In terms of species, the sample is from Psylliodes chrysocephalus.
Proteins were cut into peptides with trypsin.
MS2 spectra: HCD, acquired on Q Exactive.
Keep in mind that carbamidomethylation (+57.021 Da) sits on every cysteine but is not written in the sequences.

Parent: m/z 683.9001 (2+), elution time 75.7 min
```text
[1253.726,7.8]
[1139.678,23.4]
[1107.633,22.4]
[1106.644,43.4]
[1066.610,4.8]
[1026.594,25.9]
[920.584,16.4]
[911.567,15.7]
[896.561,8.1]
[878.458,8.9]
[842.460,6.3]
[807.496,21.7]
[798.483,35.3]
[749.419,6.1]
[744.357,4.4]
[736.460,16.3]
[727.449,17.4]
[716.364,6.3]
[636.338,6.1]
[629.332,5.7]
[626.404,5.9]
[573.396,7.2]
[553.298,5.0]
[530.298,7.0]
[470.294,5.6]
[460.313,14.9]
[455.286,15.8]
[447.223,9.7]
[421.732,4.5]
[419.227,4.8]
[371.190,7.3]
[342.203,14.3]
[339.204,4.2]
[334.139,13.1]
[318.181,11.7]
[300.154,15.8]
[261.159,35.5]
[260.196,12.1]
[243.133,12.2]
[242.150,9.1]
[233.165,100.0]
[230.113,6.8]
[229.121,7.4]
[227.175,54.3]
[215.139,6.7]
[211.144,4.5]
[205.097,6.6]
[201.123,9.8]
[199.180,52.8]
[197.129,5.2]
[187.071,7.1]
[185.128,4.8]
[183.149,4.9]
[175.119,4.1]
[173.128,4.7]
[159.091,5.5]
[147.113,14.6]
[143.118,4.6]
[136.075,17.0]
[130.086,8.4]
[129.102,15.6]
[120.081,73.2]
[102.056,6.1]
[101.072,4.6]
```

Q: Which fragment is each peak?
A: 102.056 -> imm E | 120.081 -> imm F | 129.102 -> y1-H2O | 130.086 -> y1-NH3 | 136.075 -> imm Y | 147.113 -> y1 | 173.128 -> internal IS-CO | 185.128 -> internal LA | 187.071 -> internal GE | 199.180 -> internal II-CO | 201.123 -> internal IS | 205.097 -> internal FG | 215.139 -> internal EL-CO | 227.175 -> internal II | 233.165 -> a2 | 243.133 -> internal EL | 260.196 -> y2 | 261.159 -> b2 | 300.154 -> internal GEL | 318.181 -> b3 | 334.139 -> internal FGE | 371.190 -> internal GELA | 419.227 -> a4 | 447.223 -> b4 | 460.313 -> y4 | 573.396 -> y5 | 736.460 -> y6 | 807.496 -> y7 | 920.584 -> y8 | 1106.644 -> y10

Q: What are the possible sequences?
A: LFGELAYISIIK
Confidence in the match: 0.99

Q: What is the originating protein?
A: RRM domain-containing protein (PSYICH_LOCUS6091, A0A9P0CS20), residues 131 to 142.

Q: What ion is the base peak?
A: It is a2 at m/z 233.165: the first 2 residues (LF), charge 1+, minus CO.